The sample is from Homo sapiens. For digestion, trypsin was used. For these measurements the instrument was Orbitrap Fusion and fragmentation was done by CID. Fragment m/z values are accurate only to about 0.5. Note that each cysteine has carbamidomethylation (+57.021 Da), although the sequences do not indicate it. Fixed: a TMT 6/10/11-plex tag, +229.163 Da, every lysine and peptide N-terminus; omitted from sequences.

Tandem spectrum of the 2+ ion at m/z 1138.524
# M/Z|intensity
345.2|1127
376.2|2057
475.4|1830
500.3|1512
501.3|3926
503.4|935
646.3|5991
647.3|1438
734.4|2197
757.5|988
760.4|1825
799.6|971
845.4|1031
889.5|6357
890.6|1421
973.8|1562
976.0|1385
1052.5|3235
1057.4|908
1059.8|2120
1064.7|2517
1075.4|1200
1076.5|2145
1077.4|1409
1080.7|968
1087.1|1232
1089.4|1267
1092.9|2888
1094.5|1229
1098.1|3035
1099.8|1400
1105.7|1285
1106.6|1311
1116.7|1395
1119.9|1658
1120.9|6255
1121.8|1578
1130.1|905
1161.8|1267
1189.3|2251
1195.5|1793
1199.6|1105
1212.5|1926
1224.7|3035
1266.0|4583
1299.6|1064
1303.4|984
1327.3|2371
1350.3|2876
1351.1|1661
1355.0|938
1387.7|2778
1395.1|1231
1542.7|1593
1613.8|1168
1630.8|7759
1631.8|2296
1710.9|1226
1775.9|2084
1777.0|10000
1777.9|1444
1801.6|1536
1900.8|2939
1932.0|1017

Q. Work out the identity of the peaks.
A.
345.2 → b_1
376.2 → y_1
475.4 → y_2
503.4 → a_2
646.3 → b_3
647.3 → b_3 isotope
734.4 → y_4
760.4 → b_4
889.5 → b_5
890.6 → b_5 isotope
1052.5 → b_6
1064.7 → y_7
1195.5 → b_7-NH3
1212.5 → b_7
1224.7 → y_8
1299.6 → b_8
1387.7 → y_9
1542.7 → b_10
1613.8 → y_11-NH3
1630.8 → y_11
1631.8 → y_11 isotope
1900.8 → b_13
1932.0 → y_13

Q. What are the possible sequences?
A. DWDNEYCSNECVVK - very high